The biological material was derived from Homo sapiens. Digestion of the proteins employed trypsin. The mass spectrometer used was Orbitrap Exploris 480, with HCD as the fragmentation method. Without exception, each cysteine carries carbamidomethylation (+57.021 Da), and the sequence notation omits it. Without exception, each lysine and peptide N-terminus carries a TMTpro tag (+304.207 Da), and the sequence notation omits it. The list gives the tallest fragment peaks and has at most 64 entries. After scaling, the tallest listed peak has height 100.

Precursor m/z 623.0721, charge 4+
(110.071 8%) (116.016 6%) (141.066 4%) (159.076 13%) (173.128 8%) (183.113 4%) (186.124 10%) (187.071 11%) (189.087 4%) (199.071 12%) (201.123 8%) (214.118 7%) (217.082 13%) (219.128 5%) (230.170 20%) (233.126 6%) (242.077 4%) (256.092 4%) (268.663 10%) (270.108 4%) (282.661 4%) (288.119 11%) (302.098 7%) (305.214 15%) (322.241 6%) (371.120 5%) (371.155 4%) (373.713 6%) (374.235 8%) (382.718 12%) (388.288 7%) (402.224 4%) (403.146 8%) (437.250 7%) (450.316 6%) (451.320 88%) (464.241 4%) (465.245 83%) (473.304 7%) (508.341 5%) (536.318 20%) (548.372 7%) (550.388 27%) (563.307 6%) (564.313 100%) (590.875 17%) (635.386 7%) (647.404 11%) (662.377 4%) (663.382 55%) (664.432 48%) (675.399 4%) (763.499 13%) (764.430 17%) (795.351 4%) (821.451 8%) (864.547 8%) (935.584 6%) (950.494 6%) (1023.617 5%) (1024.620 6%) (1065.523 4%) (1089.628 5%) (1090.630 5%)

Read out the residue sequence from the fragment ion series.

The precursor has m/z 623.0721 and charge 4+, which gives a neutral mass of 2488.259 Da.

Here is the y series, read from the C-terminus and starting from water plus a proton (19.018):
y1 451.320: +432.302 = K(+304.21)
y2 550.388: +99.068 = V
y3 664.432: +114.044 = N
y4 763.499: +99.067 = V
y5 864.547: +101.048 = T
y6 935.584: +71.037 = A
Difference between MH+ and the last y ion: 1553.68 = unidentified residues

Beginning at a proton (1.007), read the b ions from the N-terminus:
b1 465.245: +464.238 = C(+57.02) with the terminal +304.21
b2 564.313: +99.068 = V
b3 663.382: +99.069 = V
b4 764.430: +101.048 = T
b5 821.451: +57.021 = G
b6 950.494: +129.043 = E
b7 1065.523: +115.029 = D

The complement of y 935.584 lies 489.17 from b 1065.523: unidentified residues

Partial sequence: CVVTGED[489.17]ATVNVK.

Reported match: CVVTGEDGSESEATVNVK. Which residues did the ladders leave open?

GSESE accounts for the 489.17 gap (calc. 489.171).
Peptide mass: 2488.261 Da (calculated).

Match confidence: 99%
What each peak is:
| m/z | ion |
|---|---|
| 141.066 | internal TG-H2O |
| 159.076 | internal TG |
| 173.128 | internal VT-CO |
| 183.113 | internal VT-H2O |
| 186.124 | internal VN-CO |
| 187.071 | internal GE |
| 189.087 | internal SE-CO |
| 199.071 | internal SE-H2O |
| 201.123 | internal VT |
| 214.118 | internal VN |
| 217.082 | internal SE |
| 270.108 | internal TGE-H2O |
| 288.119 | internal TGE |
| 302.098 | internal GED |
| 305.214 | whole tag |
| 403.146 | internal TGED |
| 437.250 | a1 |
| 451.320 | y1 |
| 465.245 | b1 |
| 536.318 | a2 |
| 550.388 | y2 |
| 564.313 | b2 |
| 635.386 | a3 |
| 647.404 | y3-NH3 |
| 663.382 | b3 |
| 664.432 | y3 |
| 763.499 | y4 |
| 764.430 | b4 |
| 821.451 | b5 |
| 864.547 | y5 |
| 935.584 | y6 |
| 950.494 | b6 |
| 1065.523 | b7 |